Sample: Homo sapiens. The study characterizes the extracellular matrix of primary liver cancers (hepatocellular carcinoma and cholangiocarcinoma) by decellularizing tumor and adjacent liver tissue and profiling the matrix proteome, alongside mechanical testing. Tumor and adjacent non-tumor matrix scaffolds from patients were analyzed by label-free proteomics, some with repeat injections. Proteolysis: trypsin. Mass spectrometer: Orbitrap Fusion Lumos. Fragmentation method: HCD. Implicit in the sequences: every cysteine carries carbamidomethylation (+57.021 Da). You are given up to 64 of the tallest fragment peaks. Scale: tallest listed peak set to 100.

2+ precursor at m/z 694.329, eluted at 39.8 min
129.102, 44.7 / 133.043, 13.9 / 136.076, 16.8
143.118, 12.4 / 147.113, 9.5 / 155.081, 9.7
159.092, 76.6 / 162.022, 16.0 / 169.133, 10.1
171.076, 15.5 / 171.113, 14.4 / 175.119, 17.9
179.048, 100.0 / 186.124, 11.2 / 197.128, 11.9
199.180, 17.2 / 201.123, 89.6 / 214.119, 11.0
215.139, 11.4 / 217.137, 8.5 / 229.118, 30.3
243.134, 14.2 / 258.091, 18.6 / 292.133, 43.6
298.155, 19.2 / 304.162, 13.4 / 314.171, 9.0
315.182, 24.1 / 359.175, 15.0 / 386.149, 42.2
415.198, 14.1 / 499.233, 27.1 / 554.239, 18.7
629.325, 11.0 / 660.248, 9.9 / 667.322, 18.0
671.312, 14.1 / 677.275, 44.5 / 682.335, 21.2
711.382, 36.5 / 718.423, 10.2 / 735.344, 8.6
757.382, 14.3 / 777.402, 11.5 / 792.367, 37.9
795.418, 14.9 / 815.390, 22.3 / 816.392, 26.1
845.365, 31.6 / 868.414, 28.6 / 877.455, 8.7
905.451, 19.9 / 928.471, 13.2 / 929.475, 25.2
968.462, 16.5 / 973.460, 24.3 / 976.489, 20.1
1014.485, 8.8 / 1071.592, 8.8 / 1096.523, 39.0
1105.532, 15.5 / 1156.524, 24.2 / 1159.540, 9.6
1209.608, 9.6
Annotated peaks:
| m/z | ion |
|---|---|
| 179.048 | y1 +C |
| 292.133 | y2 +I |
| 677.275 | y5 +PCQ |
| 845.365 | y7 +PA |
| 973.460 | y8 +K |
| 1159.540 | y9 +W |
| 229.118 | b2 +DI |
| 415.198 | b3 +W |
| 711.382 | b6 +KPA |
| 968.462 | b8 +PC |
| 1096.523 | b9 +Q |
| 1209.608 | b10 +I |
| 660.248 | y5-NH3 |
| 201.123 | a2 |
| 258.091 | int. PC |
| 315.182 | int. WK |
| 386.149 | int. PCQ |
| 499.233 | int. PCQI |
| 554.239 | int. PAPCQ |
| 667.322 | int. PAPCQI |
| 133.043 | imm C(cam) |
| 159.092 | imm W |
Proposed peptide: DIWKPAPCQIC - firm, 99%
Mods: only the fixed ones; Calculated mass: 1386.6424 Da; Share of listed intensity explained: 52%; Bonds covered: 7 of 10; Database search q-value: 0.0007; Taxon: Homo sapiens; Neutral mass: 1386.643 Da; Specificity: one end was not made by the enzyme; Stretches of unproven order: D1-I2, P5-A6, P7-C8